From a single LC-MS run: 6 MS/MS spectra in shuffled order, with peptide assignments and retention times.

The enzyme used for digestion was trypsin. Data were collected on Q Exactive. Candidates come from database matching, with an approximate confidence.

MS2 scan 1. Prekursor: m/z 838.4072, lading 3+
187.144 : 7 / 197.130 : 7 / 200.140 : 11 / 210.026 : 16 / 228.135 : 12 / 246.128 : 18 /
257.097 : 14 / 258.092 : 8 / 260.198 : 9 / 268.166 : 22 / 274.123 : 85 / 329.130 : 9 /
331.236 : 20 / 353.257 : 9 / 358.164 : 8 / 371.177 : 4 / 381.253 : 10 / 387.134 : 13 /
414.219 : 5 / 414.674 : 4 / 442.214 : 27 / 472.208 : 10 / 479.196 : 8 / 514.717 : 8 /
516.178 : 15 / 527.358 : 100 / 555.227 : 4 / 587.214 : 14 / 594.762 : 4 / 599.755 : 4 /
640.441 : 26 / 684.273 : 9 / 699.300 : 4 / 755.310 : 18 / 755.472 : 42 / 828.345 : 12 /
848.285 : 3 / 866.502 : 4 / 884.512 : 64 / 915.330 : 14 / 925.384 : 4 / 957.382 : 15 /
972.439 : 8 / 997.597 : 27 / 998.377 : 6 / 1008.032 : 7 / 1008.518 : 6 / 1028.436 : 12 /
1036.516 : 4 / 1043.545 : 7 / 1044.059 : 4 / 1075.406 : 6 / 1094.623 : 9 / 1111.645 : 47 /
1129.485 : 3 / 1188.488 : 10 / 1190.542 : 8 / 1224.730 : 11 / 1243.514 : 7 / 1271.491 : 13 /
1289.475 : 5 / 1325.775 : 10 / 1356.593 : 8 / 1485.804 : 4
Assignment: IC(+57.02)PAPC(+57.02)EEAC(+57.02)TLNLEDIPVAIK 0.99
Explained peaks: y2 (260.198), y3 (331.236), y5 (527.358), y6 (640.441), y7 (755.472), y8 (884.512), y9 (997.597), y10 (1111.645), y11 (1224.730), y12 (1325.775), y13 (1485.804), y18^2 (1036.516), b2 (274.123), b3 (371.177), b4 (442.214), b6 (699.300), b7 (828.345), b8 (957.382), b9 (1028.436), y8-H2O (866.502), y10-NH3 (1094.623), b11-H2O (1271.491), a2 (246.128), a4 (414.219), int(PV) (197.130), int(LN-CO) (200.140), int(LN) (228.135), int(C(+57.02)P) (258.092), int(PVA) (268.166), int(C(+57.02)PA) (329.130), int(LED) (358.164), int(IPVA) (381.253), int(PC(+57.02)E) (387.134), int(NLED) (472.208), int(PC(+57.02)EE) (516.178), int(PAPC(+57.02)E) (555.227), int(PC(+57.02)EEA) (587.214), int(PAPC(+57.02)EE) (684.273)
Recorded at 114.5 min

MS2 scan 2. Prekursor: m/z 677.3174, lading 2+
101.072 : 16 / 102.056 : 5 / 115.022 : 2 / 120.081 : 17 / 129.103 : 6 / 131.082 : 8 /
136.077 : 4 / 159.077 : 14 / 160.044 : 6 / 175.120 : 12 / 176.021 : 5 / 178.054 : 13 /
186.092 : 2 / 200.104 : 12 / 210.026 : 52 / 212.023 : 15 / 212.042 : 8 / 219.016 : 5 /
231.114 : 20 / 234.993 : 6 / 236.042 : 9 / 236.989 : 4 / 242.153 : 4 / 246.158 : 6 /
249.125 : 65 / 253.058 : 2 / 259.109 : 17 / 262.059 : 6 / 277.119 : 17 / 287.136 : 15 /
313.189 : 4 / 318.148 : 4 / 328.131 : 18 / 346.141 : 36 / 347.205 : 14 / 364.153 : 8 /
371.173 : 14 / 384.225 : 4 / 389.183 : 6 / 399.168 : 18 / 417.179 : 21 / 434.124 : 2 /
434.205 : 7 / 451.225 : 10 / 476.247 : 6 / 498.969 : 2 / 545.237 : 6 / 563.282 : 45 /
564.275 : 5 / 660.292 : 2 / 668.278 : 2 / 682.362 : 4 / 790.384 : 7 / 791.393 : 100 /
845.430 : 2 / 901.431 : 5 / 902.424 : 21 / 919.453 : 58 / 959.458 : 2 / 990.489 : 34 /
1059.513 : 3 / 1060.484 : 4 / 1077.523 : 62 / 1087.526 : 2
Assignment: EFSAQIDSETAR 0.99
Explained peaks: y1 (175.120), y2 (246.158), y3 (347.205), y4 (476.247), y5 (563.282), y7 (791.393), y8 (919.453), y9 (990.489), y10 (1077.523), b2 (277.119), b3 (364.153), y6-H2O (660.292), y8-NH3 (902.424), y8-H2O^2 (451.225), y10-H2O (1059.513), b2-H2O (259.109), b3-H2O (346.141), b4-H2O (417.179), b5-H2O (545.237), a1 (102.056), a2 (249.125), int(SA-CO) (131.082), int(SA) (159.077), int(AQ) (200.104), int(QI) (242.153), int(SAQ) (287.136), int(AQI) (313.189), int(FSAQ) (434.205), imm(Q) (101.072), imm(F) (120.081)
Recorded at 64.1 min

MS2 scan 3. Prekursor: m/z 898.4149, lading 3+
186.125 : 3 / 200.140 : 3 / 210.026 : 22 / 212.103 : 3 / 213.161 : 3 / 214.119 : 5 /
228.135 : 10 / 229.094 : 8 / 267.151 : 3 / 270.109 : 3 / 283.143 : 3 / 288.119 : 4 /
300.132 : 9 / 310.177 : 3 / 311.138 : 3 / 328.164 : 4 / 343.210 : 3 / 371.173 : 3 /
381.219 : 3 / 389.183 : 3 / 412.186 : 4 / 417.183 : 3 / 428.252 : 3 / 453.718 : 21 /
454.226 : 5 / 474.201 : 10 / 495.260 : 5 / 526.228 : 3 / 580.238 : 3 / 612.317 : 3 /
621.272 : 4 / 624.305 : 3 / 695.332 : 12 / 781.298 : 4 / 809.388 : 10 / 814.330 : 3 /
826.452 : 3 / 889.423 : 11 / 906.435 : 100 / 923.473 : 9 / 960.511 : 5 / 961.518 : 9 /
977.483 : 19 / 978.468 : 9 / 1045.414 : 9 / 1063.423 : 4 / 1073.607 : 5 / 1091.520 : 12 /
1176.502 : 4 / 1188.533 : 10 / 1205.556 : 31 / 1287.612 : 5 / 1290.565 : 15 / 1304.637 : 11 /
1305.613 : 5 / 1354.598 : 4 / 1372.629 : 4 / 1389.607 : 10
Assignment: EGTFGFC(+57.02)YTLNVVNNAPNAENAYK 0.99
Explained peaks: y2 (310.177), y3 (381.219), y4 (495.260), y5 (624.305), y6 (695.332), y7 (809.388), y8 (906.435), y8^2 (453.718), y9 (977.483), y10 (1091.520), y11 (1205.556), y12 (1304.637), b3 (288.119), b9 (1063.423), b10 (1176.502), b11 (1290.565), b12 (1389.607), y11-NH3 (1188.533), y12-NH3 (1287.612), b3-H2O (270.109), b4-H2O (417.183), b5-H2O (474.201), b6-H2O (621.272), b7-H2O (781.298), b9-H2O (1045.414), int(NV-CO) (186.125), int(LN-CO) (200.140), int(PN) (212.103), int(NV) (214.119), int(LN) (228.135), int(NN) (229.094), int(NAP) (283.143), int(NNA) (300.132), int(VNN) (328.164), int(PNAE) (412.186), int(TLNV) (428.252), int(PNAEN) (526.228)
Recorded at 115.5 min

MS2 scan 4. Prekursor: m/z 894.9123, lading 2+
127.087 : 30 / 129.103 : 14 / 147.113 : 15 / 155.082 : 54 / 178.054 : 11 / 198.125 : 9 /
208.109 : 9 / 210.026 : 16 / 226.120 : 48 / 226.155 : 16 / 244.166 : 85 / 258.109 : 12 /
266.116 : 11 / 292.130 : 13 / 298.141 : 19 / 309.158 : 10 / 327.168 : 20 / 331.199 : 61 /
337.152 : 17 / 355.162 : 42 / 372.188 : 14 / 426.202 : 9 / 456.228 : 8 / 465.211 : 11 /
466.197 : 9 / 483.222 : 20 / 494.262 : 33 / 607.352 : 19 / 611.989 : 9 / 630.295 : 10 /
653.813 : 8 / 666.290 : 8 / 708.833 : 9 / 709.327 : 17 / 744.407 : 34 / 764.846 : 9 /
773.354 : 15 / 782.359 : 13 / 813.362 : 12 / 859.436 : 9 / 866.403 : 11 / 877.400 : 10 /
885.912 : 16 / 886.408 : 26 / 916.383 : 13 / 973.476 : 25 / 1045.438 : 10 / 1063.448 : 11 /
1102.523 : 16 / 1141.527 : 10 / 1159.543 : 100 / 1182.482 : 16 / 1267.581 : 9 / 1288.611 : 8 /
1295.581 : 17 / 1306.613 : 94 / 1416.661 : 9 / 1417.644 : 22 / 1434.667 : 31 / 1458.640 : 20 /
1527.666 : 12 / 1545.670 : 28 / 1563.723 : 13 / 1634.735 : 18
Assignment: GPAEQFGENDHIYSPK 0.99
Explained peaks: y1 (147.113), y2 (244.166), y3 (331.199), y4 (494.262), y5 (607.352), y6 (744.407), y7 (859.436), y8 (973.476), y9 (1102.523), y10 (1159.543), y11 (1306.613), y11^2 (653.813), y12 (1434.667), y13 (1563.723), y13^2 (782.359), y14 (1634.735), y15^2 (866.403), b2 (155.082), b3 (226.120), b4 (355.162), b5 (483.222), b6 (630.295), b10 (1045.438), b11 (1182.482), b12 (1295.581), b13 (1458.640), b14 (1545.670), y1-H2O (129.103), y2-H2O (226.155), y10-H2O (1141.527), y11-H2O (1288.611), y12-H2O (1416.661), y12-NH3 (1417.644), y12-H2O^2 (708.833), y12-NH3^2 (709.327), y13-H2O^2 (773.354), b3-H2O (208.109), b4-H2O (337.152), b5-H2O (465.211), b5-NH3 (466.197), b14-H2O (1527.666), a2 (127.087), a3 (198.125), a4 (327.168), a12 (1267.581), parent-H2O^2 (885.912), parent-NH3^2 (886.408), int(EQ) (258.109), int(PAE) (298.141), int(PAEQ) (426.202)
Recorded at 72.2 min

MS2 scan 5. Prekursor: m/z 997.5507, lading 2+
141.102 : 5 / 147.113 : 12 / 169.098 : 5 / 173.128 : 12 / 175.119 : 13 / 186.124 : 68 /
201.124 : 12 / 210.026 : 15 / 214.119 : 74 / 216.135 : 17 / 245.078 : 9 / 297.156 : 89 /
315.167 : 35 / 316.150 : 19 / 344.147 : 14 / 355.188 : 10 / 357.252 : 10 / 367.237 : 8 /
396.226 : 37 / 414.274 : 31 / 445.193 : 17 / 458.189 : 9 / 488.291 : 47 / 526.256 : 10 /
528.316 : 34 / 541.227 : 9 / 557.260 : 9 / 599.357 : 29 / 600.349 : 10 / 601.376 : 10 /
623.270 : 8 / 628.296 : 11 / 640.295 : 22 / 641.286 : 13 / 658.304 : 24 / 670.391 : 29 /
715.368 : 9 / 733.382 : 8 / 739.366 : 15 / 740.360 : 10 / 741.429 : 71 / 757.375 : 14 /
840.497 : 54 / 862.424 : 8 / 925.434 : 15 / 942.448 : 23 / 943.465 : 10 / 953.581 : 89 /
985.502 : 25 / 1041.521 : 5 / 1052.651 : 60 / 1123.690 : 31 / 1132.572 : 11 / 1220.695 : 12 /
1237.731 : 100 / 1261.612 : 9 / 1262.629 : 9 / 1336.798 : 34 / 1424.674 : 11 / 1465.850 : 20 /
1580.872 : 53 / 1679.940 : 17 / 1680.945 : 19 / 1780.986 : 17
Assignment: NVTVDEVNAVLVAAANGPLK 0.99
Explained peaks: y1 (147.113), y3 (357.252), y4 (414.274), y5 (528.316), y6 (599.357), y7 (670.391), y8 (741.429), y9 (840.497), y10 (953.581), y11 (1052.651), y12 (1123.690), y13 (1237.731), y14 (1336.798), y15 (1465.850), y16 (1580.872), y17 (1679.940), y18 (1780.986), b2 (214.119), b3 (315.167), b6 (658.304), b7 (757.375), b9 (942.448), b10 (1041.521), y13-NH3 (1220.695), b3-H2O (297.156), b4-H2O (396.226), b6-H2O (640.295), b6-NH3 (641.286), b7-H2O (739.366), b9-NH3 (925.434), a2 (186.124), int(VT-CO) (173.128), int(VT) (201.124), int(DE) (245.078), int(TVD) (316.150), int(VDE) (344.147), int(TVDE) (445.193), int(DEVN) (458.189), y17+i (1680.945)
Recorded at 122.5 min

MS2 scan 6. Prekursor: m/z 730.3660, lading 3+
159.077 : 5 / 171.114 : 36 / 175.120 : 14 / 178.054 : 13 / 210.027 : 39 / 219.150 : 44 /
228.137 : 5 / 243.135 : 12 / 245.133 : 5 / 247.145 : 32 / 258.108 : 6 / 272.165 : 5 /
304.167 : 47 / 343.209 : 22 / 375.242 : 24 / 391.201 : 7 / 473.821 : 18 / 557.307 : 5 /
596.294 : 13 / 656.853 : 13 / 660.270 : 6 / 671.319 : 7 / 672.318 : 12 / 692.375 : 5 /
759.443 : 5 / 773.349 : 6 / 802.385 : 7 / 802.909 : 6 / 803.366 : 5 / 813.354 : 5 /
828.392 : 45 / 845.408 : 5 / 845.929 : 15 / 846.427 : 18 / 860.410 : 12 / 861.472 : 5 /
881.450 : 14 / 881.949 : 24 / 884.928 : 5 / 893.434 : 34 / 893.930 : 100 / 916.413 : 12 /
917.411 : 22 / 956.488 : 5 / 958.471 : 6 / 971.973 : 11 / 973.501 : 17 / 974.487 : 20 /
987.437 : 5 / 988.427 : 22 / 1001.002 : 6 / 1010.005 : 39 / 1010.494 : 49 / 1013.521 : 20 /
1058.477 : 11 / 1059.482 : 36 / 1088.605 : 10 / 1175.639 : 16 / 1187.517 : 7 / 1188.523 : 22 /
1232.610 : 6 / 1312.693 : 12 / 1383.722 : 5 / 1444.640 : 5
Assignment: AVAGEASGYAHSSELSEAALLR 0.99
Explained peaks: y1 (175.120), y7 (759.443), y10 (1088.605), y11 (1175.639), y12 (1312.693), y12^2 (656.853), y13 (1383.722), y13^2 (692.375), y16^2 (845.929), y17^2 (881.450), y19^2 (974.487), y20^2 (1010.005), b2 (171.114), b13 (1188.523), y20-H2O^2 (1001.002), int(VAG) (228.137), y16^2+i (846.427), y17^2+i (881.949)
Recorded at 93.0 min